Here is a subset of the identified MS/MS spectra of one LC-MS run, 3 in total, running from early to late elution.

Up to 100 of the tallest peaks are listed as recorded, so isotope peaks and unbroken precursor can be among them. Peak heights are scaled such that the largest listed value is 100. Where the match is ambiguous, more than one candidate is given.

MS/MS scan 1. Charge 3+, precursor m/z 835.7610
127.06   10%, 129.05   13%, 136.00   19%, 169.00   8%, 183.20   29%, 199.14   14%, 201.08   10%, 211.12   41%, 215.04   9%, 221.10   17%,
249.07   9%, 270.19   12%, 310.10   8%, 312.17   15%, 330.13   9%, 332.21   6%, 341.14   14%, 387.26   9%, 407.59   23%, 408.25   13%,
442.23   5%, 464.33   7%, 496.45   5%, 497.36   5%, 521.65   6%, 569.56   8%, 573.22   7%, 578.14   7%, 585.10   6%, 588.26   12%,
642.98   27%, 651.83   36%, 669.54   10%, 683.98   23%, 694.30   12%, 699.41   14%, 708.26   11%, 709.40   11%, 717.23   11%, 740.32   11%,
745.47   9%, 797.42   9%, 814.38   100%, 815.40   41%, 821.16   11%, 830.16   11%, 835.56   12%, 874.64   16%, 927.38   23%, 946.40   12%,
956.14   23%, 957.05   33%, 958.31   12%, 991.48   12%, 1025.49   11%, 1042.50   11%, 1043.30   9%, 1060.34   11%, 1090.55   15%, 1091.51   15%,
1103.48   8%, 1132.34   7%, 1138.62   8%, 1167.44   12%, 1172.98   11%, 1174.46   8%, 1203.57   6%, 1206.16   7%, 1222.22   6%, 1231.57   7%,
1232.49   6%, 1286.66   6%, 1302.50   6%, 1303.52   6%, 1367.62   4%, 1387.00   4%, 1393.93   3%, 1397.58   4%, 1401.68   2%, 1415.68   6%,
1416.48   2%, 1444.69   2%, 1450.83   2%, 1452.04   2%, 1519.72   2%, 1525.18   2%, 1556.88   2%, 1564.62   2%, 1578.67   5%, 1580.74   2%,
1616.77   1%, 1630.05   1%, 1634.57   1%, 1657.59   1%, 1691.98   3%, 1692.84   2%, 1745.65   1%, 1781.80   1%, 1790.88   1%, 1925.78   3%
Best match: QNSATERADSIEIYIPEAQTRL
ID confidence: 90%
Alternative assignments: none close
Theoretical neutral mass: 2504.2507 Da; Bond coverage: 10 of 21; Residues the ladder does not order: Q1-N2, T5-S10, I11-E12, A18-L22
Labelled peaks: 588.26 (y5), 717.23 (y6 +E), 814.38 (y7 +P), 407.59 (y7(2+)), 927.38 (y8 +I), 464.33 (y8(2+)), 1090.55 (y9 +Y), 1203.57 (y10 +I), 1132.34 (y20(2+)), 330.13 (b3 +QNS), 201.08 (b4(2+) +A), 1060.34 (b10), 1302.50 (b12 +IE), 651.83 (b12(2+)), 1415.68 (b13 +I), 708.26 (b13(2+)), 1578.67 (b14 +Y), 1691.98 (b15 +I), 270.19 (y2-18), 797.42 (y7-17), 312.17 (b3-18), 1042.50 (b10-18), 578.14 (b11-18(2+)), 642.98 (b12-18(2+)), 1397.58 (b13-18), 215.04 (a2), 699.41 (b13-18(2+) or y6-18), 136.00 (immonium Y), 815.40 (y7 iso1), 1303.52 (b12 iso1), 1416.48 (b13 iso1), 1692.84 (b15 iso1)

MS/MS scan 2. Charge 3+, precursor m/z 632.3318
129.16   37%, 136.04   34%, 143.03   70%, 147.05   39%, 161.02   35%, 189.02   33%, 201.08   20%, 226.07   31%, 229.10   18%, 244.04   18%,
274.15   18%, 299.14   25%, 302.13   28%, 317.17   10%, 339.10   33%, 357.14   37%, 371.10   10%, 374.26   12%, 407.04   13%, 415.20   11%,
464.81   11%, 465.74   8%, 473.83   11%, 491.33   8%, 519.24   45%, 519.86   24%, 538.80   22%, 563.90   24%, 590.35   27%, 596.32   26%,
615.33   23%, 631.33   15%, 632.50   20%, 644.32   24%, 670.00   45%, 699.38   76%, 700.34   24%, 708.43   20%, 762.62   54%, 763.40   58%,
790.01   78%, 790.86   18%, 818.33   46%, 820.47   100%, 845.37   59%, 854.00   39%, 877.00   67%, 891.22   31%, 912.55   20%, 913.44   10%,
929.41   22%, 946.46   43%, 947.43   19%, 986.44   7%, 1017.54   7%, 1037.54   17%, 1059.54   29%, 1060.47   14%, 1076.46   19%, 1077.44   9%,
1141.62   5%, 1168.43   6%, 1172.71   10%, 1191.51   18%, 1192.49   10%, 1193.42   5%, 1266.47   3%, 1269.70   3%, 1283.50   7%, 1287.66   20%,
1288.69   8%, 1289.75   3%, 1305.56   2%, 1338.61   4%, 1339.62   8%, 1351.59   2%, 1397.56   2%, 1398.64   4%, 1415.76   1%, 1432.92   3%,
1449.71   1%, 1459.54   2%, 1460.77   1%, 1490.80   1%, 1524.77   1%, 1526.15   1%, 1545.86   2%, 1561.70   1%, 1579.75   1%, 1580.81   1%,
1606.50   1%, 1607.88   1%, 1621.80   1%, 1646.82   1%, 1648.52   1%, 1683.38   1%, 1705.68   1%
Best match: STQYQDLLQDLSEKVK
ID confidence: 99%
Alternative assignments: none close
Theoretical neutral mass: 1893.9684 Da; Bond coverage: 11 of 15; Residues the ladder does not order: S1-T2, D10-L11, S12-E13, K14-V15
Labelled peaks: 147.05 (y1 +K), 374.26 (y3 +KV), 590.35 (y5 +SE), 818.33 (y7 +DL), 946.46 (y8 +Q), 473.83 (y8(2+)), 1059.54 (y9 +L), 1172.71 (y10 +L), 1287.66 (y11 +D), 1415.76 (y12 +Q), 708.43 (y12(2+)), 790.01 (y13(2+) +Y), 854.00 (y14(2+) +Q), 189.02 (b2 +ST), 317.17 (b3 +Q), 1305.56 (b11), 229.10 (y2-17), 929.41 (y8-17), 464.81 (y8-18(2+)), 1269.70 (y11-18), 1398.64 (y12-17), 699.38 (y12-18(2+)), 299.14 (b3-18), 161.02 (a2), 644.32 (y11(2+) or b11-18(2+)), 136.04 (immonium Y), 947.43 (y8 iso1), 1060.47 (y9 iso1), 1288.69 (y11 iso1)

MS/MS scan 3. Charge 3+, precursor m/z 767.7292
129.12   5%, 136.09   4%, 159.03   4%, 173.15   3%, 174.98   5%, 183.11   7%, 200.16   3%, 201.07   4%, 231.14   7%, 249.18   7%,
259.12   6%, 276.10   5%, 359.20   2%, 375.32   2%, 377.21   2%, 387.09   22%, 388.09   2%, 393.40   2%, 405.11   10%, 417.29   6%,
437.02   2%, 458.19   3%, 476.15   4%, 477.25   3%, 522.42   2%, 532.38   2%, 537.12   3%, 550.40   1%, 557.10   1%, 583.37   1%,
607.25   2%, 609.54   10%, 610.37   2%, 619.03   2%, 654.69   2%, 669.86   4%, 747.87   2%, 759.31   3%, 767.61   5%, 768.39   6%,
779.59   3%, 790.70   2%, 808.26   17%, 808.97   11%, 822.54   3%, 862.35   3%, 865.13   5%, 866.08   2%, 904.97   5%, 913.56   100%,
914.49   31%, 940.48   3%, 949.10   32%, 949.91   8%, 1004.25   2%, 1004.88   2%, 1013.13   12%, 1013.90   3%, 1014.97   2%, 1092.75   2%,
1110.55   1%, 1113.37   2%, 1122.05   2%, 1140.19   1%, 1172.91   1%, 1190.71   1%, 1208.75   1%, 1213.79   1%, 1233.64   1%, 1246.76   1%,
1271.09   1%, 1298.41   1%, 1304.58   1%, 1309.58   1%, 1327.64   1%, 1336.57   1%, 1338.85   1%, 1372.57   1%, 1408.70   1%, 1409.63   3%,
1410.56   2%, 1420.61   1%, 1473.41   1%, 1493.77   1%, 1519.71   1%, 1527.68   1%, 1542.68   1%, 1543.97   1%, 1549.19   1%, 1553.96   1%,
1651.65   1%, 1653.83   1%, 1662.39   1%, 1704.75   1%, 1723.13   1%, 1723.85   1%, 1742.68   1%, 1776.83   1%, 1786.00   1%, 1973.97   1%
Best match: EFQAPIGSEEGLRLLEDLER
ID confidence: 99%
Alternative assignments: none close
Theoretical neutral mass: 2300.1648 Da; Bond coverage: 8 of 19; Residues the ladder does not order: E1-F2, G7-E10, G11-D17, L18-E19
Labelled peaks: 174.98 (y1 +R), 417.29 (y3 +LE), 607.25 (y10(2+)), 808.26 (y14(2+)), 865.13 (y15(2+) +I), 913.56 (y16(2+) +P), 609.54 (y16(3+)), 949.10 (y17(2+) +A), 1013.13 (y18(2+) +Q), 405.11 (b3 +EFQ), 476.15 (b4 +A), 259.12 (b2-18), 387.09 (b3-18), 458.19 (b4-18), 249.18 (a2)

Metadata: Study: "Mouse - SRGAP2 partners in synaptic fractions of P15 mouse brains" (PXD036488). Sample from Mus musculus. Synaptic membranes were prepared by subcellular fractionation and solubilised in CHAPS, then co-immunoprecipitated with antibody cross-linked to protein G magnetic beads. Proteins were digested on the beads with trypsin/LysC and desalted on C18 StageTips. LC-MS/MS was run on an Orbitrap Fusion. Conditions of this sample: strain: Swiss; material: brain synaptic membrane fraction; time: postnatal day 15; extract: co-immunoprecipitation, on-bead tryptic digest. Digested with trypsin. Tandem mass spectra were obtained on Orbitrap Fusion by means of HCD fragmentation. The fragment scans are low resolution (about ±0.5 m/z).